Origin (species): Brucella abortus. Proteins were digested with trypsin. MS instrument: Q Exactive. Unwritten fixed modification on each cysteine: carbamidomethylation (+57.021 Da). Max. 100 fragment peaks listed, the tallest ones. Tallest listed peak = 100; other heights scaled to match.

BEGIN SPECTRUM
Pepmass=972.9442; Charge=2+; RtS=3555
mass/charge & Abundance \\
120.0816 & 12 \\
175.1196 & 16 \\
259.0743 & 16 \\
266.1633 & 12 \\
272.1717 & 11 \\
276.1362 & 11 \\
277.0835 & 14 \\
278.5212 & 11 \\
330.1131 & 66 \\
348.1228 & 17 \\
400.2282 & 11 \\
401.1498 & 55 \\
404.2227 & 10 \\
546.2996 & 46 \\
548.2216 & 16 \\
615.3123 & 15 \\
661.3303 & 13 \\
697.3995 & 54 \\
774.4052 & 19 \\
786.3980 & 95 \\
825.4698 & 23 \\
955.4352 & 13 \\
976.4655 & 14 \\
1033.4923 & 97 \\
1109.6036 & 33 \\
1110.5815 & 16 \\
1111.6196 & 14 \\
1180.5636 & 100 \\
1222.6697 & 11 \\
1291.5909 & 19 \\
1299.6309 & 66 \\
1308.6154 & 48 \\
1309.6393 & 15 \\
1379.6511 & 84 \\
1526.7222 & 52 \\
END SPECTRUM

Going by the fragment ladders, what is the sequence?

Neutral precursor mass: 1943.874 Da, from m/z 972.9442 at charge 2+.

y series, C-terminal end first, starting from the mass of water plus a proton (19.018):
y1 175.1196: +156.1018 = R
y3 404.2227: +229.1031 = maybe Q + T; order not shown
y5 546.2996: +142.0769 = possibly A + A
y6 661.3303: +115.0307 = D
y7 774.4052: +113.0749 = L/I
y9 976.4655: +202.0603 = maybe A + M, or D + S; order not shown
y10 1033.4923: +57.0268 = G
y11 1180.5636: +147.0713 = F
y12 1308.6154: +128.0518 = Q
y13 1379.6511: +71.0357 = A
y14 1526.7222: +147.0711 = F
MH+ - last y ion: 418.16 = a stretch that the mass alone does not identify

Reading from the N-terminal end, the b series starts at a proton (1.007):
b2 277.0835: +276.0762 = maybe E + M(+15.99); order not shown
b3 348.1228: +71.0393 = A

Across the two ladders, b 348.1228 to the complement of y 1526.7222: 71.04 = A

Together the steps give {276.0762}AAFAQFG{202.0603}LD{142.0769}{229.1031}R, with each open stretch written as its mass. Mass does not tell L from I, so L stands for either.

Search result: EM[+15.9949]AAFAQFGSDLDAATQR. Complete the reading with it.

- EM[+15.9949]: calculated 276.078, observed 276.0762
- SD: calculated 202.059, observed 202.0603
- AA: calculated 142.074, observed 142.0769
- TQ: calculated 229.106, observed 229.1031
Its calculated mass is 1943.868 Da, and the precursor gives 1943.874.

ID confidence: firm, 99%
Interpreted peaks: y11 at 1180.5636; y10 at 1033.4923; y13 at 1379.6511; b3-H2O at 330.1131; b4-H2O at 401.1498; y14 at 1526.7222; y12 at 1308.6154; y5 at 546.2996; y7 at 774.4052; y12-NH3 at 1291.5909; b3 at 348.1228; b2-H2O at 259.0743; y1 at 175.1196; b5-H2O at 548.2216; b2 at 277.0835; y9 at 976.4655; y6 at 661.3303; imm(F) at 120.0816; internal QF at 276.1362; y3 at 404.2227